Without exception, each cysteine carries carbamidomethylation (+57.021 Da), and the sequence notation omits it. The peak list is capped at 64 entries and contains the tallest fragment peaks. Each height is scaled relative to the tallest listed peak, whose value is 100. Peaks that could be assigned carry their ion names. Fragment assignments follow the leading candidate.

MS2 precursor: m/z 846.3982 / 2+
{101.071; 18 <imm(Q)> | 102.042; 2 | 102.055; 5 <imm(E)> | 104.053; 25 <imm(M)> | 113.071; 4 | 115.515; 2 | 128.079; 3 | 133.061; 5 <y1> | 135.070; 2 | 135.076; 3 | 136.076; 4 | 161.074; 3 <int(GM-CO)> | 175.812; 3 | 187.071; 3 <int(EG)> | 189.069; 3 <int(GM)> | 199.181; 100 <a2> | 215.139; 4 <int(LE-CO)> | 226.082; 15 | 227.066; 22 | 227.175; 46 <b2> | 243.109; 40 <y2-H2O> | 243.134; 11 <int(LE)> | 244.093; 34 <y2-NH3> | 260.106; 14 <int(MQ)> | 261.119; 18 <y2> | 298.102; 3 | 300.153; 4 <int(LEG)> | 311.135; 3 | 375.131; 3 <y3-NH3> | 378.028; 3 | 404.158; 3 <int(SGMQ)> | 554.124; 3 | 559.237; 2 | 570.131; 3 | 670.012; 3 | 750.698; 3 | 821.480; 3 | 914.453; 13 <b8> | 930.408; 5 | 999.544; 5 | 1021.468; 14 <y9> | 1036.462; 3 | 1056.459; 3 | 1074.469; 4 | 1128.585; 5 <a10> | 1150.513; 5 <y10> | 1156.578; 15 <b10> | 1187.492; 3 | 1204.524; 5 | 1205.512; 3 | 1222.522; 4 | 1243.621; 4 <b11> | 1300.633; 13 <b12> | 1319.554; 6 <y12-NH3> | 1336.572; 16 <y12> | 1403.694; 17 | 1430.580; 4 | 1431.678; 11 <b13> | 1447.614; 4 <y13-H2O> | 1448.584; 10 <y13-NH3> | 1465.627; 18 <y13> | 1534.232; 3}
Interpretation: LLEGEESRLESGMQN (99%)
Modifications: none | Monoisotopic mass: 1690.7832 Da | Neutral mass: 1690.782 Da | Termini: one end was not made by the enzyme | Order not shown by the fragments: G4-E5, S7-R8, L9-E10

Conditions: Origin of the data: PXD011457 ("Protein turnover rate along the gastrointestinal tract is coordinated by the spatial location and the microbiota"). Organism: Mus musculus. The sample: treatment: germ-free. The proteins were cleaved with trypsin. Fragmented by HCD.